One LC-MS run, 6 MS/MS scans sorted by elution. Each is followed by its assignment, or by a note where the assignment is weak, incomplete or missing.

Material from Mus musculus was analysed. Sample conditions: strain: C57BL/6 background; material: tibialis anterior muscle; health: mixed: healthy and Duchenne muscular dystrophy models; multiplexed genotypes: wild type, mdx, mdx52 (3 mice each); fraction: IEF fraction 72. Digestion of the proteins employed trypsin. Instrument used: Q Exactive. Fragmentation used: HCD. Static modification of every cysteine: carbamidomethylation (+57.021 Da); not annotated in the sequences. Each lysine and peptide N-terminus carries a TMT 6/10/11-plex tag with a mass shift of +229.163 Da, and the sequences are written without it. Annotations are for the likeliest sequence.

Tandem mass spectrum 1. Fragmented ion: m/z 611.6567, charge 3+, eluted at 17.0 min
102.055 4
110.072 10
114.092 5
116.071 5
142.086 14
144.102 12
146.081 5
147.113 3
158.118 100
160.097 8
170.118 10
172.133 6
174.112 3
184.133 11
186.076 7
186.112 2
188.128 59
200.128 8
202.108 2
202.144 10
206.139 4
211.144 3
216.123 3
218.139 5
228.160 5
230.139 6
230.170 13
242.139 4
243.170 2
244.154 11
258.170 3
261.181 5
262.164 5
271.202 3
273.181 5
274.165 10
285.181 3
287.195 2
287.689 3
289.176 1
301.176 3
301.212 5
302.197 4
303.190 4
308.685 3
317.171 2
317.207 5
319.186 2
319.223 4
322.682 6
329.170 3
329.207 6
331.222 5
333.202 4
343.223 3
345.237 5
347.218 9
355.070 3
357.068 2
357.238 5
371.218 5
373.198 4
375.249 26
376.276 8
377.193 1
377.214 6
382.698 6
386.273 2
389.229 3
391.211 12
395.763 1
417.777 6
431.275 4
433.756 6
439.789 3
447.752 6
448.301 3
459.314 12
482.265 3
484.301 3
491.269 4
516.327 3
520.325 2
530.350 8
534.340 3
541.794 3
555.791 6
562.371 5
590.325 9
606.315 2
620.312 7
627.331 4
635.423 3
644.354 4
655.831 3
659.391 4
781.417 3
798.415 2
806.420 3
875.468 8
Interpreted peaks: 102.06 [immonium E], 110.07 [immonium H], 230.17 [whole tag], 322.68 [b(3)++], 376.28 [y(1)], 382.70 [b(4)-NH3++], 386.27 [b(1)], 391.21 [b(4)++], 447.75 [b(5)++], 459.31 [y(2)-CH4SO], 482.27 [b(6)-H2O++], 491.27 [b(6)++], 530.35 [y(3)-CH4SO], 555.79 [b(7)++], 590.33 [prec-CH4SO+++], 620.31 [b(8)++], 627.33 [b(3)-NH3], 644.35 [b(3)], 655.83 [b(9)++], 659.39 [y(4)-CH4SO], 781.42 [b(4)], 875.47 [y(6)-CH4SO]
Leading candidate: REEHLSEEAM[Oxidation]K
How sure: probable, 90%
Formula: C71[13C]8H131N19[15N]2O26S; Source protein: Aftiphilin (Aftph, Q80WT5)

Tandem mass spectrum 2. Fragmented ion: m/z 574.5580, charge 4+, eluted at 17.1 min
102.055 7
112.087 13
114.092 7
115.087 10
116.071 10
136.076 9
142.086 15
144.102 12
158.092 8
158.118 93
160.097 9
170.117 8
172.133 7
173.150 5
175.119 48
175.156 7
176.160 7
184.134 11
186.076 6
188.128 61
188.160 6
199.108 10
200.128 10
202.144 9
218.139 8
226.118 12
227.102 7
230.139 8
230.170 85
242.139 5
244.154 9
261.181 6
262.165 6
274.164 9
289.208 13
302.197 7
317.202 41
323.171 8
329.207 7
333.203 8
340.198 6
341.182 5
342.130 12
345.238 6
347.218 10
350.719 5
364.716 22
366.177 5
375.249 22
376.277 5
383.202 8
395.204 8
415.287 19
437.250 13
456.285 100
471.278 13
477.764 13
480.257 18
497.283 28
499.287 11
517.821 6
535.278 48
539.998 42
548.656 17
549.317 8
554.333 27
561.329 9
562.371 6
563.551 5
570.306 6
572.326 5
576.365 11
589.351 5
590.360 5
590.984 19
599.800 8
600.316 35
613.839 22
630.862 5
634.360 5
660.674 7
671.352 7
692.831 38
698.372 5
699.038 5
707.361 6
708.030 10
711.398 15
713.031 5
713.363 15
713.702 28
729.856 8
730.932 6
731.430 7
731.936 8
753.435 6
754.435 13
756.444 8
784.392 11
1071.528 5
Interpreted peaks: 102.06 [immonium E], 112.09 [immonium R-NH3], 158.09 [y(1)-NH3], 175.12 [y(1)], 230.17 [whole tag], 289.21 [a(1)], 317.20 [b(1)], 323.17 [internal-PPQ], 342.13 [internal-PED], 364.72 [b(5)++], 383.20 [y(3)-NH3], 456.29 [y(6)++], 471.28 [b(3)], 477.76 [b(7)++], 480.26 [y(4)-NH3], 497.28 [y(4)], 535.28 [b(8)++], 549.32 [y(8)++], 570.31 [prec-NH3++++], 572.33 [b(4)], 599.80 [b(9)++], 600.32 [b(13)+++], 613.84 [y(9)++], 671.35 [y(10)++], 692.83 [b(11)++], 711.40 [b(5)-NH3]
Leading candidate: SPGTRPEDEADGKPPQR
How sure: secure, 99%
Formula: C91[13C]8H161N27[15N]2O33; Source protein: Sodium- and chloride-dependent taurine transporter (Slc6a6, O35316)

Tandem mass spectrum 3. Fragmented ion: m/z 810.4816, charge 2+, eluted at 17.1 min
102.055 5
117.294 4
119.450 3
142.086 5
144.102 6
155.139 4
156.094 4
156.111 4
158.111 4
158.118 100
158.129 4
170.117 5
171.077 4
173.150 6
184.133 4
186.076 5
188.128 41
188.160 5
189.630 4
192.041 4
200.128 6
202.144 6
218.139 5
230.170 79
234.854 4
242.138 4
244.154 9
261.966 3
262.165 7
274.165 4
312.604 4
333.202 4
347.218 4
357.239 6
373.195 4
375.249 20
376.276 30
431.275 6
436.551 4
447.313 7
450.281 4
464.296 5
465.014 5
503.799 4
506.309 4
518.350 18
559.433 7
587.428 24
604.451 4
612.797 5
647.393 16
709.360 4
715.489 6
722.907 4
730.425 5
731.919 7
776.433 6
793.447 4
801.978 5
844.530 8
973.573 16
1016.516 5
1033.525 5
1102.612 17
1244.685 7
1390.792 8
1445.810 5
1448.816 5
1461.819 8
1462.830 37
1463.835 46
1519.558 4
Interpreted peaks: 102.06 [immonium E], 230.17 [whole tag], 376.28 [y(1)], 447.31 [y(2)], 518.35 [y(3)], 559.43 [a(1)], 587.43 [b(1)], 647.39 [y(4)], 715.49 [b(2)], 776.43 [y(5)], 844.53 [b(3)], 973.57 [b(4)], 1016.52 [y(7)-NH3], 1102.61 [b(5)], 1244.69 [b(7)]
Leading candidate: KQEEEAAK
How sure: secure, 99%
Formula: C62[13C]12H125N14[15N]3O22

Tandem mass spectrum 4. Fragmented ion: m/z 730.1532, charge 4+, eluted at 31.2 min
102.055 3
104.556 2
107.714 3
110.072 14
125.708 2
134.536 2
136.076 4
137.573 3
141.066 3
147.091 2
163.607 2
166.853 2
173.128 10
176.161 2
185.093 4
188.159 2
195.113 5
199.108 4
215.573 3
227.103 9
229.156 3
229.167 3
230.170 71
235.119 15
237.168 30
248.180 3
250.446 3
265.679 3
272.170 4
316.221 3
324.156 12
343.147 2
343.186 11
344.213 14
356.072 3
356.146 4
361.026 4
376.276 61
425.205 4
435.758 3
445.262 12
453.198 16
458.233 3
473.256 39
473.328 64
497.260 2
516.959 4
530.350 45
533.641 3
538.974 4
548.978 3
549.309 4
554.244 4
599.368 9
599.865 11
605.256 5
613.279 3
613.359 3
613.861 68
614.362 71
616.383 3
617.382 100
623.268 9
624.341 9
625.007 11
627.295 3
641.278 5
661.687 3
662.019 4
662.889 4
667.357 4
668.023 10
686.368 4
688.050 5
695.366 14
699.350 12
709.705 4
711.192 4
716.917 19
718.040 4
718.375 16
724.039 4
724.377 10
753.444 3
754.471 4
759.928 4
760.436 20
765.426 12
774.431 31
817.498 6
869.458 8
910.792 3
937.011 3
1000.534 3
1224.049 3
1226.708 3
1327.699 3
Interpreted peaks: 102.06 [immonium E], 110.07 [immonium H], 185.09 [internal-SP], 195.11 [internal-PP], 199.11 [internal-EP-CO], 227.10 [internal-EP], 230.17 [whole tag], 235.12 [internal-PH], 237.17 [y(2)++], 265.68 [y(3)++], 316.22 [a(1)], 324.16 [internal-PPE], 344.21 [b(1)], 356.15 [internal-EPE], 376.28 [y(1)], 445.26 [a(2)], 453.20 [internal-PPEE], 473.26 [b(2)], 473.33 [y(2)], 530.35 [y(3)], 548.98 [b(11)+++], 549.31 [b(11)+++ M+1], 554.24 [internal-PPEET], 599.37 [y(4)-H2O], 613.86 [b(7)++], 614.36 [b(7)++ M+1], 617.38 [y(4)], 624.34 [b(13)+++], 641.28 [internal-PPEETS], 667.36 [b(14)+++], 699.35 [b(4)], 754.47 [internal-PEVAK], 765.43 [b(10)-H2O++], 774.43 [b(10)++], 817.50 [y(6)], 869.46 [b(6)], 1000.53 [b(14)++], 1226.71 [b(7)]
Leading candidate: NEPEVAKPHSPPEETSISGPK
How sure: secure, 99%
Formula: C120[13C]12H212N29[15N]3O41; Source protein: Cardiomyopathy-associated protein 5 (Cmya5, Q70KF4)

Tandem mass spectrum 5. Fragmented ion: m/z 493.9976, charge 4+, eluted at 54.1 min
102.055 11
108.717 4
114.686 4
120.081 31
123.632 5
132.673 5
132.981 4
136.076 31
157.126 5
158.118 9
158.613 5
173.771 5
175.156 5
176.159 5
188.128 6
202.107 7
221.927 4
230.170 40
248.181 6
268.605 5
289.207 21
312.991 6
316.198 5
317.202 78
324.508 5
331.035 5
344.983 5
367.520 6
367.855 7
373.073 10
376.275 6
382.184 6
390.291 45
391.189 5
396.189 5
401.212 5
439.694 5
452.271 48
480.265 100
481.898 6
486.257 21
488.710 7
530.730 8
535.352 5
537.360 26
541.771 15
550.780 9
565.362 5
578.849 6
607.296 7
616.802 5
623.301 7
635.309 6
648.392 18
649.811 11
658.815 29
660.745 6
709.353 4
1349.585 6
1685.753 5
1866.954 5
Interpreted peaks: no ion series assigned
Leading candidate: no confident match

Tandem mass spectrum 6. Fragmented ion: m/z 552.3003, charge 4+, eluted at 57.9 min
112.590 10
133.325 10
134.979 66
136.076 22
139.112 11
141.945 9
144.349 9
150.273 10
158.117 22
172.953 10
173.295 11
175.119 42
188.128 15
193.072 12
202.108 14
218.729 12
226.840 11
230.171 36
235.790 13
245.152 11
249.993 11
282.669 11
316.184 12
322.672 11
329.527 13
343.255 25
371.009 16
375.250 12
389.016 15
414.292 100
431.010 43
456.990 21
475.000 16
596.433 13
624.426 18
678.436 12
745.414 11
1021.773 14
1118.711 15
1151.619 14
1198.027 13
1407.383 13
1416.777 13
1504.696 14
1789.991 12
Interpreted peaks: no ion series assigned
Leading candidate: none found